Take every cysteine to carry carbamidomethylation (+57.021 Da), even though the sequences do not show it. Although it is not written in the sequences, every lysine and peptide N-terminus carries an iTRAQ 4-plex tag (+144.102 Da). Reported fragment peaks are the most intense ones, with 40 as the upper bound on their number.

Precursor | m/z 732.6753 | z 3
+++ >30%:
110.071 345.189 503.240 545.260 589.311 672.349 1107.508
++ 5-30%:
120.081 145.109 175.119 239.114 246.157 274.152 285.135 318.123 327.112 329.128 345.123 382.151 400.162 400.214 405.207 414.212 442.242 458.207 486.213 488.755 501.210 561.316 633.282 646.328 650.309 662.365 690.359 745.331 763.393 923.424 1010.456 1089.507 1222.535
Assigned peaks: y1+ 175.119 | y4+ 503.240 | y5+ 650.309 | y6+ 763.393 | y7+ 923.424 | y8+ 1010.456 | y9+ 1107.508 | y10+ 1222.535 | b1+ 274.152 | b2+ 345.189 | b3+ 442.242 | b4+ 589.311 | b5+ 690.359 | b6++ 414.212 | b8+ 1089.507 | b8++ 545.260 | y2-NH3+ 318.123 | y4-NH3+ 486.213 | y5-NH3+ 633.282 | b5-H2O+ 672.349 | b6-H2O++ 405.207 | a1+ 246.157 | a4+ 561.316 | a5+ 662.365 | internal TH 239.114 | internal HF 285.135 | internal PSC-H2O 327.112 | internal PAC 329.128 | internal PSC 345.123 | internal HFD 400.162 | internal PSCL 458.207 | internal THFD 501.210 | internal PFTHFD 745.331 | imm. H 110.071 | imm. F 120.081 | intact tag 145.109
Best hit: EAPFTHFDPSCLFPACR 99%
PTMs: only the fixed ones; Calculated mass: 2195.0050 Da; From protein: Carbonic anhydrase 3 (Ca3, P16015); Protein positions: 172-188; Protein's organism: Mus musculus; Precursor neutral mass: 2195.004 Da; Order not shown by the fragments: P14-C16

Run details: Source species: Mus musculus. Recorded for this sample: material: sperm; itraq mix: Cmtm4 knockout and wild type. Proteins were subjected to digestion with trypsin. Which instrument? Q Exactive.